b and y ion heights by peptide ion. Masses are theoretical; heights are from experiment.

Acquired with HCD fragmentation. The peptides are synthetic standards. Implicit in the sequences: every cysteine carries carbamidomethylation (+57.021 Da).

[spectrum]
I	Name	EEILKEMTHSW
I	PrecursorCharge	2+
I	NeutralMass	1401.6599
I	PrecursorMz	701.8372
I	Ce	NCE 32
Mass	Intensity	Ion
205.097	36	y1
259.092	100	b2
292.129	41	y2
372.177	38	b3
429.188	23	y3
459.711	10	y7 2+
485.261	6	b4
516.253	10	y8 2+
530.236	13	y4
556.276	11	b9 2+
572.795	11	y9 2+
599.792	21	b10 2+
637.316	5	y10 2+
661.276	15	y5
742.398	9	b6
790.319	28	y6
873.439	5	b7
918.414	48	y7
974.486	14	b8
1031.498	39	y8
1111.545	11	b9
1144.582	12	y9

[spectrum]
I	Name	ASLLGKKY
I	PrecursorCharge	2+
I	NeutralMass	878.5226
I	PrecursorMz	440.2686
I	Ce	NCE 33
Mass	Intensity	Ion
159.076	34	b2
182.081	28	y1
272.160	14	b3
304.692	16	y5 2+
310.176	69	y2
361.234	28	y6 2+
385.245	3	b4
404.750	34	y7 2+
438.271	11	y3
495.293	85	y4
570.361	2	b6
608.377	100	y5
698.456	4	b7
721.461	27	y6
808.493	13	y7

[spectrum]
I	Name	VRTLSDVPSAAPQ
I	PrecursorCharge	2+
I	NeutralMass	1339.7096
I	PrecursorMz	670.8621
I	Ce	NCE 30
Mass	Intensity	Ion
147.076	12	y1
244.129	100	y2
315.166	7	y3
549.301	2	b11 2+
570.288	5	y6
672.367	10	b6
771.436	12	b7
955.521	2	b9
1026.558	6	b10
1097.595	51	b11

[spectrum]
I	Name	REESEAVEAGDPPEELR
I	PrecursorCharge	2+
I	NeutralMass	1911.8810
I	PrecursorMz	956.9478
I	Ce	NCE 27
Mass	Intensity	Ion
175.119	2	y1
288.203	3	y2
415.194	1	b3
417.246	1	y3
631.268	2	b5
740.394	100	y6
930.416	2	b8
1173.502	91	b11
1625.693	2	b15

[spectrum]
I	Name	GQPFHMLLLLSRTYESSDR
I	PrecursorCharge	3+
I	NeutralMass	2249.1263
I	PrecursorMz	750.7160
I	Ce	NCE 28
Mass	Intensity	Ion
175.119	8	y1
186.087	27	b2
283.140	3	b3
464.210	3	y4
550.752	2	y9 2+
567.267	3	b5
607.294	3	y10 2+
663.836	5	y11 2+
698.308	2	b6
720.378	8	y12 2+
776.920	14	y13 2+
842.440	24	y14 2+
910.970	31	y15 2+
924.476	2	b8
984.504	10	y16 2+
1033.030	100	y17 2+
1038.515	3	b18 2+

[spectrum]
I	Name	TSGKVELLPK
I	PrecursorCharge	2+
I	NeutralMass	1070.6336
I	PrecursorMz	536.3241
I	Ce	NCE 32
Mass	Intensity	Ion
147.113	11	y1
189.087	8	b2
244.166	100	y2
357.250	7	y3
374.203	4	b4
413.773	4	y7 2+
442.284	17	y8 2+
470.334	5	y4
473.272	7	b5
485.800	26	y9 2+
599.376	8	y5
602.314	8	b6
698.445	23	y6
715.398	18	b7
826.540	3	y7
828.483	32	b8
883.561	15	y8
970.593	1	y9